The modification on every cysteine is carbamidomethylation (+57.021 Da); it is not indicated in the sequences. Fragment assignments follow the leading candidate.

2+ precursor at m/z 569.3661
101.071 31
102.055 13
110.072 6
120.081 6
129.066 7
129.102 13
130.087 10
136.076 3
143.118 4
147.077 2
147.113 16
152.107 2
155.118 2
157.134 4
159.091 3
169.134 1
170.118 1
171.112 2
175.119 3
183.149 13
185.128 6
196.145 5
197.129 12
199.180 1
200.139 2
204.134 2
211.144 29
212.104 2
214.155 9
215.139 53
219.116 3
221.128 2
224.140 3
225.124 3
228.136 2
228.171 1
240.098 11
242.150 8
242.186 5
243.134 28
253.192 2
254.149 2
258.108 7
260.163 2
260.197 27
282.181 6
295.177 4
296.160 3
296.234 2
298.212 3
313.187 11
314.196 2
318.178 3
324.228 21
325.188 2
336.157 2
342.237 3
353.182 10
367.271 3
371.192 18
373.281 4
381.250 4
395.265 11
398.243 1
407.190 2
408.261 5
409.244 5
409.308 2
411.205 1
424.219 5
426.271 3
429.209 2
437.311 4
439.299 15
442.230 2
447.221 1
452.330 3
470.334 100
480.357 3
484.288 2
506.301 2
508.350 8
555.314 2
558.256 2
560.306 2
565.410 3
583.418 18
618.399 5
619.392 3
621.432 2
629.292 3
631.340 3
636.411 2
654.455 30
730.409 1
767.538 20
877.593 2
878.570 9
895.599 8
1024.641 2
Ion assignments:
y4 470.334
a2 215.139
Q immonium 101.071
y6 654.455
int. LP 211.144
b2 243.134
y2 260.197
int. LPL 324.228
y7 767.538
y5 583.418
b3 371.192
y1 147.113
y1-H2O 129.102
E immonium 102.055
int. LP-CO 183.149
int. LALP 395.265
int. EQ-H2O 240.098
int. QLA 313.187
b3-H2O 353.182
y1-NH3 130.087
y8-NH3 878.570
int. QL-CO 214.155
y8 895.599
int. QL 242.150
int. EQ 258.108
int. ALP 282.181
int. LA 185.128
y2-H2O 242.186
y3 373.281
int. LA-CO 157.134
int. LPLL 437.311
b2-H2O 225.124
int. QLAL 426.271
int. LAL 298.212
y9 1024.641
int. EQLA 442.230
b5 555.314
First choice: LEQLALPLLK
Reliability: high
Next best: none
Elemental formula: C54H96N12O14
Calculated monoisotopic mass: 1136.7169 Da
Bond coverage: 9 of 9
Order taken from the database: none

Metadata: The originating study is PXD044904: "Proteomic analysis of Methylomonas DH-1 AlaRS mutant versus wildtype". The biological source of the sample is Methylomonas sp. Experimental condition: strain: DH-1; material: cells; medium: nitrate mineral salts medium with 20% methane. enzyme=trypsin. Acquisition: HCD on Q Exactive Plus.